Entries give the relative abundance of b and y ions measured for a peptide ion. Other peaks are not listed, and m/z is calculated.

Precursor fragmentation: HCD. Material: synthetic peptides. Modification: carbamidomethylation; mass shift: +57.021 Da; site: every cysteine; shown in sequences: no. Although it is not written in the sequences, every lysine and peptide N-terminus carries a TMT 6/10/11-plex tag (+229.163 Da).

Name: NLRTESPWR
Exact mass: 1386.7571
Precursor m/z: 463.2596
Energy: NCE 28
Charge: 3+
175.119|100 y(1)
229.629|9 y(3)^2
307.203|55 b(3)^2
344.213|18 b(1)
422.248|64 b(5)^2
458.251|55 y(3)
465.764|73 b(6)^2
514.290|18 b(7)^2
545.283|45 y(4)
607.330|45 b(8)^2
674.326|9 y(5)
775.373|18 y(6)
END

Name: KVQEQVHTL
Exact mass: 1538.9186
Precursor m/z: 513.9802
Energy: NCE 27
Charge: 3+
132.102|1 y(1)
233.150|37 y(2)
294.218|3 b(1)^2
343.752|1 b(2)^2
370.208|12 y(3)
407.781|3 b(3)^2
472.302|8 b(4)^2
536.332|37 b(5)^2
585.866|100 b(6)^2
654.395|37 b(7)^2
END

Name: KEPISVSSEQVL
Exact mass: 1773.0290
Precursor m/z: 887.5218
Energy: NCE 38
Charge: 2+
132.102|13 y(1)
231.170|9 y(2)
556.858|63 b(6)^2
587.428|39 b(1)
600.374|90 b(7)^2
643.890|60 b(8)^2
708.411|100 b(9)^2
716.471|52 b(2)
772.440|84 b(10)^2
813.523|10 b(3)
821.974|5 b(11)^2
926.608|26 b(4)
1013.640|22 b(5)
1112.708|13 b(6)
1199.740|10 b(7)
1286.772|6 b(8)
1415.815|11 b(9)
END

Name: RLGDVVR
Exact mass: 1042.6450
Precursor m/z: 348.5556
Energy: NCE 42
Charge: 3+
175.119|86 y(1)
193.639|17 b(1)^2
274.187|38 y(2)
278.692|6 b(3)^2
336.206|100 b(4)^2
373.256|37 y(3)
488.283|10 y(4)
545.304|21 y(5)
658.388|11 y(6)
671.404|8 b(4)
END

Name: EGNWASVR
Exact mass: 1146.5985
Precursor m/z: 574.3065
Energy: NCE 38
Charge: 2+
175.119|100 y(1)
274.187|9 y(2)
359.213|22 b(1)
361.219|8 y(3)
416.234|9 b(2)
432.257|10 y(4)
530.277|49 b(3)
618.336|8 y(5)
716.357|32 b(4)
732.379|4 y(6)
787.394|29 b(5)
789.400|30 y(7)
874.426|28 b(6)
973.494|11 b(7)
END

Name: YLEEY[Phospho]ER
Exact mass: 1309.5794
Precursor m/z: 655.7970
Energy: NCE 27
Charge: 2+
175.119|100 y(1)
393.234|39 b(1)
506.318|27 b(2)
547.191|23 y(3)
635.360|40 b(3)
676.234|30 y(4)
764.403|35 b(4)
805.276|9 y(5)
918.360|27 y(6)
1007.432|13 b(5)
1136.475|47 b(6)
END

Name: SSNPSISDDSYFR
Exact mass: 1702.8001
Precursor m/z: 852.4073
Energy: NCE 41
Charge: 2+
175.119|62 y(1)
317.202|34 b(1)
322.187|12 y(2)
404.234|36 b(2)
485.251|8 y(3)
518.277|66 b(3)
572.283|100 y(4)
615.330|6 b(4)
687.310|47 y(5)
702.362|32 b(5)
802.337|5 y(6)
815.446|12 b(6)
889.369|8 y(7)
902.478|6 b(7)
1002.453|5 y(8)
1017.505|5 b(8)
1089.485|4 y(9)
1132.532|10 b(9)
1186.537|16 y(10)
1219.564|3 b(10)
1300.580|2 y(11)
1387.612|3 y(12)
END

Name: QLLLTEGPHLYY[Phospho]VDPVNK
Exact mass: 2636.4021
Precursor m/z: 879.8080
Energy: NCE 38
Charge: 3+
358.229|14 b(1)
376.276|37 y(1)
471.313|14 b(2)
490.319|28 y(2)
584.397|23 b(3)
589.387|4 y(3)
609.856|66 b(9)^2
666.398|22 b(10)^2
686.440|100 y(4)
697.481|22 b(4)
747.930|16 b(11)^2
798.529|10 b(5)
801.467|15 y(5)
869.444|13 b(12)^2
900.535|8 y(6)
927.571|16 b(6)
976.492|13 b(14)^2
984.593|30 b(7)
1143.565|5 y(7)
1306.628|8 y(8)
END